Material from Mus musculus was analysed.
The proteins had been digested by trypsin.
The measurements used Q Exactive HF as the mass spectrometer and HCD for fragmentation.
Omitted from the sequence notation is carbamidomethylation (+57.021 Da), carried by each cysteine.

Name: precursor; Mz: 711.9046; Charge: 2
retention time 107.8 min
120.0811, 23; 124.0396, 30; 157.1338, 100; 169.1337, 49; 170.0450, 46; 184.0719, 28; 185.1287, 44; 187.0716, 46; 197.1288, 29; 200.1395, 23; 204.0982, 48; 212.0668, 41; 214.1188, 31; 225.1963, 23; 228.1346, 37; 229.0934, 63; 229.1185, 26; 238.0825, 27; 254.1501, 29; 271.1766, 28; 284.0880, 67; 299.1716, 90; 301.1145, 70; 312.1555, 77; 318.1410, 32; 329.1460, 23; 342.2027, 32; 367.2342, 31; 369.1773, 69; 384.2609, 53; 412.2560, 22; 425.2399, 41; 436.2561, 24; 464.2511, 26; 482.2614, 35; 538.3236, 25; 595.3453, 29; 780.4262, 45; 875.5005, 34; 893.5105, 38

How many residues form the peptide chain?
Number of residues: 15.

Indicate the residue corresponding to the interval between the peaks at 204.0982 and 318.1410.
Gap: 114.0428 | Match: asparagine (N) | Residue mass: 114.0429

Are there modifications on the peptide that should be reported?
No modification to report.

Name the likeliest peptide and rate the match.
- ALGGIGPVDLLVNNA [very high]

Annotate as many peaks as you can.
157.1338,a2
185.1287,b2
187.0716,y2-NH3
204.0982,y2
228.1346,internal LGG
254.1501,internal GPV
271.1766,a4
299.1716,b4
301.1145,y3-NH3
312.1555,internal PVD
318.1410,y3
342.2027,internal DLL
367.2342,internal IGPV
369.1773,internal GPVD
384.2609,a5
412.2560,b5
425.2399,internal PVDL
538.3236,internal PVDLL
780.4262,b9
875.5005,b10-H2O
893.5105,b10

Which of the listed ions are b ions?
b2, b4, b5, b9 and b10.

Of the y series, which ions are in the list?
y2 and y3.

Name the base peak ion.
Peak at m/z 157.1338, assigned a2: the first 2 residues (AL), charge 1+, minus CO.